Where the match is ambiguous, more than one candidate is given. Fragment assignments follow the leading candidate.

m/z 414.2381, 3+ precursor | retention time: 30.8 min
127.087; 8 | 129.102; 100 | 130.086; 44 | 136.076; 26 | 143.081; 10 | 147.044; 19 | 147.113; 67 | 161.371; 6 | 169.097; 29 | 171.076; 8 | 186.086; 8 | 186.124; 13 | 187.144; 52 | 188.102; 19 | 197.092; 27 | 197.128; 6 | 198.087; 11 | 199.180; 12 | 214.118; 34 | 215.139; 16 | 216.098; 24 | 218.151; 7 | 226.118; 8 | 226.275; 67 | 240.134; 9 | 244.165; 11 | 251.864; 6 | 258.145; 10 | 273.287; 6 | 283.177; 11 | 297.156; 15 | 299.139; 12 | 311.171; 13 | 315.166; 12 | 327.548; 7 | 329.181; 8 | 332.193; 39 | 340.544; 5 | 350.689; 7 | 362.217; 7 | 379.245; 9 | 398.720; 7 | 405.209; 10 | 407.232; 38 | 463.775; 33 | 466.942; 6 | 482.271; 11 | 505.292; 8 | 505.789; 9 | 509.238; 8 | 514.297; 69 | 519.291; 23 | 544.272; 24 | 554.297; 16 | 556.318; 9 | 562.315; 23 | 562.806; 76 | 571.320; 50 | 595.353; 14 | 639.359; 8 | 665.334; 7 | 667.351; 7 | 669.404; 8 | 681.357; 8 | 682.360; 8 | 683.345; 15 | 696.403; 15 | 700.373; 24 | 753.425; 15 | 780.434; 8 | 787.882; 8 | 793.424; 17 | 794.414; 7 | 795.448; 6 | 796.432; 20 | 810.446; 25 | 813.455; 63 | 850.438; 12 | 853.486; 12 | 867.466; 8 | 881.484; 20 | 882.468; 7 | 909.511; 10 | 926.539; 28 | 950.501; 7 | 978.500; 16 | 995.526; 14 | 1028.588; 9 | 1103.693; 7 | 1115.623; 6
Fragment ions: [(129.102, "y1-H2O"), (562.806, "y10-NH3++"), (514.297, "y9++"), (147.113, "y1"), (813.455, "y7"), (187.144, "internal-TL-CO"), (571.320, "y10++"), (130.086, "y1-NH3"), (332.193, "y3"), (407.232, "y7++"), (214.118, "b2"), (463.775, "y8++"), (926.539, "y8"), (197.092, "b2-NH3"), (544.272, "y5"), (216.098, "internal-NT"), (700.373, "y6"), (562.315, "y10-H2O++"), (796.432, "y7-NH3"), (188.102, "internal-NT-CO"), (215.139, "internal-TL"), (683.345, "y6-NH3"), (297.156, "b3-H2O"), (311.171, "internal-NTL-H2O"), (186.124, "a2"), (315.166, "b3"), (198.087, "internal-NT-H2O"), (482.271, "internal-IRPD"), (258.145, "y2-NH3"), (909.511, "b8"), (505.789, "y9-NH3++"), (682.360, "y6-H2O"), (186.086, "internal-GQ"), (505.292, "y9-H2O++"), (329.181, "internal-NTL"), (398.720, "y7-NH3++"), (350.689, "y6++"), (795.448, "y7-H2O"), (197.128, "internal-TL-H2O")]
Assignment: VNTLIRPDGQK
Assignment confidence: 99%
Other possibilities: none
Modifications: none
Chemical formula: C53H93N17O17
Precursor mass error: -0.9 ppm
Share of listed intensity explained: 63%
Bonds covered: 8 of 10
Protein: Large ribosomal subunit protein uL23c (CHLRE_06g282500v5, A8J239)
Species: Chlamydomonas reinhardtii
Measured neutral mass: 1239.692 Da
Order not shown by the fragments: P7-D8, G9-Q10

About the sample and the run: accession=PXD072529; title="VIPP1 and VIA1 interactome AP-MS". Species in the dataset: Synechocystis sp. PCC 6803 and Chlamydomonas reinhardtii. Sample conditions: extract: co-immunoprecipitation eluate, in-gel trypsin digest. Proteolytic enzyme: trypsin. Peptide fragmentation: HCD.